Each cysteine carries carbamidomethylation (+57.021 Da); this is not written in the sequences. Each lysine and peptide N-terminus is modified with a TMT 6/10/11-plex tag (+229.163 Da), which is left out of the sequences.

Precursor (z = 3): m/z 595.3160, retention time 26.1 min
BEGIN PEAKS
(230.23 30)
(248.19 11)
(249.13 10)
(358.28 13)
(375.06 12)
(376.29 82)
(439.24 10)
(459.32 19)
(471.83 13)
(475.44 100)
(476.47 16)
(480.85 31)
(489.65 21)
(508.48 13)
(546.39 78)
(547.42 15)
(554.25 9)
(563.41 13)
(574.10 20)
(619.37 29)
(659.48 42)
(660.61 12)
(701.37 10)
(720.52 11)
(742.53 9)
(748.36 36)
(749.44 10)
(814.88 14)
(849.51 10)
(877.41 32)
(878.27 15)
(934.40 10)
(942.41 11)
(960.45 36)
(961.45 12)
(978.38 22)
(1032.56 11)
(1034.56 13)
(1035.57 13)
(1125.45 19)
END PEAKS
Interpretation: QTCEETM[Oxidation]LAVK (confidence 99%)
Calculated mass: 1782.9262 Da | Error: +0.0 ppm | Bonds covered: 10 of 10 | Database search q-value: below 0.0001 | Protein match: Carboxypeptidase B (Cpb1, B2RS76) | Residues: 394-404 | Protein's organism: Mus musculus | Observed mass: 1782.926 Da
Assigned peaks: 358.28 b(1) | 376.29 y(1) | 439.24 b(5)²⁺ | 459.32 b(2) | 475.44 y(2) | 476.47 y(2) M+1 | 480.85 b(6)-H2O²⁺ | 489.65 b(6)²⁺ | 546.39 y(3) | 547.42 y(3) M+1 | 554.25 b(7)-H2O²⁺ | 563.41 b(7)²⁺ | 619.37 b(3) | 659.48 y(4) | 660.61 y(4) M+1 | 748.36 b(4) | 749.44 b(4) M+1 | 877.41 b(5) | 878.27 b(5) M+1 | 960.45 b(6)-H2O | 961.45 b(6)-H2O M+1 | 978.38 b(6) | 1125.45 b(7)

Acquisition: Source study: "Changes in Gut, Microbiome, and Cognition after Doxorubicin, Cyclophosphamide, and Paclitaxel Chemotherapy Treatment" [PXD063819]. This one is from Mus musculus. Protease for the digest: trypsin. Which instrument? Orbitrap Eclipse. Fragment tolerance: 0.5 m/z.